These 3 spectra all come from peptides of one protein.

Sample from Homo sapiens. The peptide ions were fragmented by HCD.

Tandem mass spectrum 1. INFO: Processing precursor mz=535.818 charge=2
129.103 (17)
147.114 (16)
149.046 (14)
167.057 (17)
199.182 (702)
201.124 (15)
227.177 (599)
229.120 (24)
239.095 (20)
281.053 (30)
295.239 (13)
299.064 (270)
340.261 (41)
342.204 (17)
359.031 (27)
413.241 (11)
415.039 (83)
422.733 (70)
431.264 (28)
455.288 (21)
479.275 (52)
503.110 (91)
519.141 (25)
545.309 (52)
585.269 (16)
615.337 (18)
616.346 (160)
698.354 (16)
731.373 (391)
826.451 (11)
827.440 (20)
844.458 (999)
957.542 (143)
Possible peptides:
* ILLDANGNIK	confident
Peak labels: 129.103 y1-H2O; 147.114 y1; 199.182 a2; 201.124 internal-LD-CO; 227.177 b2; 229.120 internal-LD; 340.261 b3; 342.204 internal-LLD; 413.241 internal-LLDA; 422.733 y8^2+; 431.264 y4; 455.288 b4; 479.275 y9^2+; 545.309 y5; 616.346 y6; 731.373 y7; 826.451 y8-H2O; 844.458 y8; 957.542 y9

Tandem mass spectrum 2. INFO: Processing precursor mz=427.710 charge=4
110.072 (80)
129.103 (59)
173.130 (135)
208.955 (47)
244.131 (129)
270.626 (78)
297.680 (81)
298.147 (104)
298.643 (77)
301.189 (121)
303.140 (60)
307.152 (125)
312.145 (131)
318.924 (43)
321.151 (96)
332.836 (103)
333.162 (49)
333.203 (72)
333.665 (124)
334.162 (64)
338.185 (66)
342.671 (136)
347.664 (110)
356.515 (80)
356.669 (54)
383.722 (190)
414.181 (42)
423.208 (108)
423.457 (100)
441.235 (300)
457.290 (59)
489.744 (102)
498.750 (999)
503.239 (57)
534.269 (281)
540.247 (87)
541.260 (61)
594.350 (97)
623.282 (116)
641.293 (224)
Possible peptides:
* SLHSDTADDTAHRPGK	confident
Peak labels: 110.072 imm. H; 129.103 y1-H2O; 173.130 a2; 270.626 b5^2+; 297.680 y5^2+; 301.189 y3; 312.145 b6-H2O^2+; 321.151 b6^2+; 332.836 y9^3+; 338.185 b3; 347.664 b7-H2O^2+; 356.515 y10^3+; 356.669 b7^2+; 383.722 y7^2+; 414.181 b8^2+; 423.208 prec-H2O^4+; 423.457 prec-NH3^4+; 441.235 y8^2+; 457.290 y4; 489.744 y9-H2O^2+; 498.750 y9^2+; 503.239 y14^3+; 534.269 y10^2+; 540.247 b5; 594.350 y5; 623.282 b6-H2O; 641.293 b6

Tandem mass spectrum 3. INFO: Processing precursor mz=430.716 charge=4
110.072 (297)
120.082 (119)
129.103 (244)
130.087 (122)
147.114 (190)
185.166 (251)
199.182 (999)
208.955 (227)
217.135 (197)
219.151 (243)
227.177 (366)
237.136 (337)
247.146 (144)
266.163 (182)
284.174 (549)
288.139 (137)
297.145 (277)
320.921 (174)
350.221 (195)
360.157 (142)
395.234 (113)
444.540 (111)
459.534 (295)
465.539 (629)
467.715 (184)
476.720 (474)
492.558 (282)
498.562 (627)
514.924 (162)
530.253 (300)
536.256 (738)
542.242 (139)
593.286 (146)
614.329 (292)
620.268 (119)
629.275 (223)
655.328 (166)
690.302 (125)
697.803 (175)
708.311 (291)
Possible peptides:
* ILVHGTM[Oxidation]PFDGHDHK	confident
Peak labels: 110.072 imm. H; 120.082 imm. F; 129.103 y1-H2O; 130.087 y1-NH3; 147.114 y1; 199.182 a2; 227.177 b2; 237.136 internal-VH; 266.163 y2-H2O; 284.174 y2; 288.139 y5-H2O^2+; 297.145 y5^2+; 350.221 internal-LVH; 360.157 internal-PFD; 465.539 y12^3+; 467.715 y8-H2O^2+; 476.720 y8^2+; 498.562 y13^3+; 536.256 y4; 593.286 y5; 620.268 y11-H2O^2+; 629.275 y11^2+; 690.302 y6-H2O; 697.803 y12^2+; 708.311 y6

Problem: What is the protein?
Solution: NUAK family SNF1-like kinase 2 (NUAK2, Q9H093).

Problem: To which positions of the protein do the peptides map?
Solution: ILLDANGNIK (181-190), ILVHGTMPFDGHDHK (242-256), SLHSDTADDTAHRPGK (386-401).

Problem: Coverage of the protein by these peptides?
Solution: 7% coverage, from 41 of 628 residues.